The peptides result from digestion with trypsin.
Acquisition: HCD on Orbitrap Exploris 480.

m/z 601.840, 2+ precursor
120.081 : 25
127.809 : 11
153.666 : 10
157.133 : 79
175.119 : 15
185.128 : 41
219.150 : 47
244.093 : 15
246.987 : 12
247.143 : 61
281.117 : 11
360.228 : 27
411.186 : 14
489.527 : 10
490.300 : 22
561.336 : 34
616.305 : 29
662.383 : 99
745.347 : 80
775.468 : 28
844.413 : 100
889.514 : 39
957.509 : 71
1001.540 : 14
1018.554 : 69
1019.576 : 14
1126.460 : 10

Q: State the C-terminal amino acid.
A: That is arginine (R).

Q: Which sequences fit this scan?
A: AIENLTATTLR 0.99

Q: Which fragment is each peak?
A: 157.13 is a2; 175.12 is y1; 185.13 is b2; 244.09 is int. EN; 411.19 is b4-NH3; 490.30 is y4; 561.34 is y5; 662.38 is y6; 775.47 is y7; 889.51 is y8; 1018.55 is y9
Another precursor seems to contribute: VFLVETNPER (2+, m/z 602.32): 247.14 is b2; 360.23 is b3; 616.31 is y5; 745.35 is y6; 844.41 is y7